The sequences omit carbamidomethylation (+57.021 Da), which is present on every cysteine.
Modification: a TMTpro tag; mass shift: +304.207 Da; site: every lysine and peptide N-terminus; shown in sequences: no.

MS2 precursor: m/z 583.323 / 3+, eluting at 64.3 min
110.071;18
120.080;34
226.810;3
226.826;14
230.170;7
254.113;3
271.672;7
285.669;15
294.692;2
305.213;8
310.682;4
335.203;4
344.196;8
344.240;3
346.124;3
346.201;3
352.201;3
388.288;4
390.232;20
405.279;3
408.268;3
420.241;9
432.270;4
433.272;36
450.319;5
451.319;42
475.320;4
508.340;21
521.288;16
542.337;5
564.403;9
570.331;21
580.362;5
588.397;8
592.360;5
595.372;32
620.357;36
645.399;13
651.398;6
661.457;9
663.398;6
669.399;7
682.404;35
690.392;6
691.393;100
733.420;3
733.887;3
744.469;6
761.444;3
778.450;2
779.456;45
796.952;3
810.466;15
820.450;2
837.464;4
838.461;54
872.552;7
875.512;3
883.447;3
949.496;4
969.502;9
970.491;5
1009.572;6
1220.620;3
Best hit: DTVAFMPSSGK, probability 0.99
Modified residues: only the fixed ones; Bonds covered: 10 of 10; From protein: DNA polymerase III subunit gamma/tau (dnaX, Q6MH32); Protein positions: 125-135; Observed mass: 1746.947 Da; Stretches of unproven order: none
Explained peaks: imm. F 120.080, whole tag 305.213, y5++ 390.232, b1 420.241, y1 451.319, y2 508.340, b2 521.288, a3 592.360, y3 595.372, b3 620.357, a4 663.398, y4 682.404, b4 691.393, y5-H2O 761.444, y5 779.456, a5 810.466, b5-H2O 820.450, b5 838.461, b6 969.502
Likely also present: QHVPVFVTDEMVGHK, 4+, precursor 583.57. Ions: b2 570.331, y3 645.399, b3 669.399, y4 744.469, y5 875.512, y8 1220.620

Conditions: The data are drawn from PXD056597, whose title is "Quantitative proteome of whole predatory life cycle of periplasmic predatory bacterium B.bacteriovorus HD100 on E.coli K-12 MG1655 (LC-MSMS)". The sample comes from Bdellovibrio bacteriovorus HD100. The sample: strain: HD100 and K-12 MG1655; material: cell pellet; genotype: wild type; medium: Ca/HEPES buffer. Enzyme used for proteolysis: trypsin. Mass spectrometer used: Orbitrap Fusion Lumos.